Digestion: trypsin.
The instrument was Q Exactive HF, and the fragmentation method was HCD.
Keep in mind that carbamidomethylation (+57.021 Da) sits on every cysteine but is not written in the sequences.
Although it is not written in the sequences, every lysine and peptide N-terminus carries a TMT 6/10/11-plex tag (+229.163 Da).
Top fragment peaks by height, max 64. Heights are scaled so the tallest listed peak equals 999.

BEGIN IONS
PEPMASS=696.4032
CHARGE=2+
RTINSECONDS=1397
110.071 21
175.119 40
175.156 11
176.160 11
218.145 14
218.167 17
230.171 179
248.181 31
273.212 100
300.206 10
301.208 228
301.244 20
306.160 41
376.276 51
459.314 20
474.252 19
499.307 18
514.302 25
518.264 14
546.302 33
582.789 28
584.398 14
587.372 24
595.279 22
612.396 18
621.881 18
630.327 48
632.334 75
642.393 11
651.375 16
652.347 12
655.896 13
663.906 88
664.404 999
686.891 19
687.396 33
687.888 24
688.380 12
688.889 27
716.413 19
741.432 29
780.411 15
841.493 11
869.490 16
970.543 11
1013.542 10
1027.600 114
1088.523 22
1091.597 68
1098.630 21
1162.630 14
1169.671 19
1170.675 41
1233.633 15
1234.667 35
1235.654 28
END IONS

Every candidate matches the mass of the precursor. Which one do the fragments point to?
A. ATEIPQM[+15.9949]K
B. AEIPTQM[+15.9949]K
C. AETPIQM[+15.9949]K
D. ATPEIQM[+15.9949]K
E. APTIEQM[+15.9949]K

Option E. The number of matched b and y ions is 7 for A, 7 for B, 7 for C, 8 for D and 10 for E.

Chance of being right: 99%
Peaks accounted for: 230.171 cleaved tag, 273.212 a1, 301.208 b1, 376.276 y1, 459.314 y2-CH4SO, 499.307 b3, 514.302 y7-CH4SO++, 546.302 y7++, 584.398 a4, 587.372 y3-CH4SO, 612.396 b4, 651.375 y3, 664.404 precursor-CH4SO++, 687.396 precursor-H2O++, 687.888 precursor-NH3++, 716.413 y4-CH4SO, 741.432 b5, 780.411 y4, 841.493 a6, 869.490 b6, 1027.600 y7-CH4SO, 1091.597 y7